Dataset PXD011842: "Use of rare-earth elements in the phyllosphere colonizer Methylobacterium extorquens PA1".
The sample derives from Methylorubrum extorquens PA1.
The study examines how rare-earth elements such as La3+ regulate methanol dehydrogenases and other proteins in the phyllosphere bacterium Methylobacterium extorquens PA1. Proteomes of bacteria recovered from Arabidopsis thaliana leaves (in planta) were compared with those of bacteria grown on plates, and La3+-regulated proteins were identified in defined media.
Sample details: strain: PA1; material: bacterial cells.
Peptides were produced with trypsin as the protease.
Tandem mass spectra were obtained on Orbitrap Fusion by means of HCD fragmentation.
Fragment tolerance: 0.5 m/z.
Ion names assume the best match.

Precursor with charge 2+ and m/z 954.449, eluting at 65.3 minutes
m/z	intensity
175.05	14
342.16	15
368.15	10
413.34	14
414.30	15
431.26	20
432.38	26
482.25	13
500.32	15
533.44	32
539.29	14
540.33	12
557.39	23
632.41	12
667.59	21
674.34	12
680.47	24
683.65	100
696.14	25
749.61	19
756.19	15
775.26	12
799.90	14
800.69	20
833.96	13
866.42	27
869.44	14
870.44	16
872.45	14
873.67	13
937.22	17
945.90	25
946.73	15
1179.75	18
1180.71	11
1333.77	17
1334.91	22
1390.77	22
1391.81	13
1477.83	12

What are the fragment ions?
{"b(4)-H2O": 342.16, "b(5)-H2O": 413.34, "b(5)-NH3 or y(4)-H2O": 414.30, "b(5)": 431.26, "y(4)": 432.38, "b(6)-H2O": 500.32, "y(5)": 533.44, "b(7)-H2O": 557.39, "y(12)++": 667.59, "y(6)": 680.47, "y(13)++": 696.14, "y(15)++": 775.26, "y(7)": 866.42, "y(10)": 1179.75, "y(10) 13C": 1180.71, "y(12)": 1333.77, "y(13)": 1390.77, "y(13) 13C": 1391.81, "y(14)": 1477.83}

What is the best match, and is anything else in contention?
SGSQASGPGPSEWFTGTVR (prob. 99%)

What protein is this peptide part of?
Cupin domain-containing protein (KEC54_07765, A0AAX3WL89), residues 6 to 24 (shared; other genes: 2).

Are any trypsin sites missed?
Missed sites: 0.

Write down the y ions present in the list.
y4, y5, y6, y7, y10, y12, y13, y14 and y15.